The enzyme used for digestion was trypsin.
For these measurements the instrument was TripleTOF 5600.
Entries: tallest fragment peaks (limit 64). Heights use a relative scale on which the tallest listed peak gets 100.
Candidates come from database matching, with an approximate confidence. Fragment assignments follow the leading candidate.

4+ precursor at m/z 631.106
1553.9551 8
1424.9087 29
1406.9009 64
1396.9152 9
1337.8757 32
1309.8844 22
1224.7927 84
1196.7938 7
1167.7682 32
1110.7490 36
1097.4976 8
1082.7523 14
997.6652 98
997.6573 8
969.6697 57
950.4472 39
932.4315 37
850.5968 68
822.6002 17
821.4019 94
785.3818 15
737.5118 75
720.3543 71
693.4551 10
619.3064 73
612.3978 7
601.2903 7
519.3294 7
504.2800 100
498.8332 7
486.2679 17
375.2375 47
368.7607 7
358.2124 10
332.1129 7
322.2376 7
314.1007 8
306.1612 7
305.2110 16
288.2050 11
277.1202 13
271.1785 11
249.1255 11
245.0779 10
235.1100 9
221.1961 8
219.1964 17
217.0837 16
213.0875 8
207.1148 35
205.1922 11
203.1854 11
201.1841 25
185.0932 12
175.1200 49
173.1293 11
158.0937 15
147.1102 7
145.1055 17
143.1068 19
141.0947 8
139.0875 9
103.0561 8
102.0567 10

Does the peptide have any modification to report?
Yes - an iTRAQ 8-plex tag on the N-terminus and an iTRAQ 8-plex tag on K1.

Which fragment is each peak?
175.1200: y1 +R
288.2050: y2 +L
375.2375: y3 +S
504.2800: y4 +E
619.3064: y5 +D
720.3543: y6 +T
821.4019: y7 +T
950.4472: y8 +E
1097.4976: y9 +F
737.5118: b1 +(itraq8)-K(itraq8)
850.5968: b2 +L
997.6652: b3 +F
1110.7490: b4 +I
1167.7682: b5 +G
1224.7927: b6 +G
1337.8757: b7 +L
1424.9087: b8 +S
158.0937: y1-NH3
271.1785: y2-NH3
358.2124: y3-NH3
486.2679: y4-H2O
601.2903: y5-H2O
932.4315: y8-H2O
1406.9009: b8-H2O
1553.9551: b9-H2O
822.6002: a2
969.6697: a3
1082.7523: a4
1196.7938: a6
1309.8844: a7
1396.9152: a8
207.1148: int. SF-CO
217.0837: int. TD
235.1100: int. SF
245.0779: int. DE
249.1255: int. FE-CO
277.1202: int. FE
305.2110: whole tag

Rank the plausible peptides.
(itraq8)-K(itraq8)LFIGGLSFETTDESLR
P(correct): 0.99

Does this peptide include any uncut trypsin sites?
Missed cleavages: 1; C-terminal to K1.

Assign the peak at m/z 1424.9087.
m/z 1424.9087 represents b8, namely the first 8 residues (KLFIGGLS), charge 1+.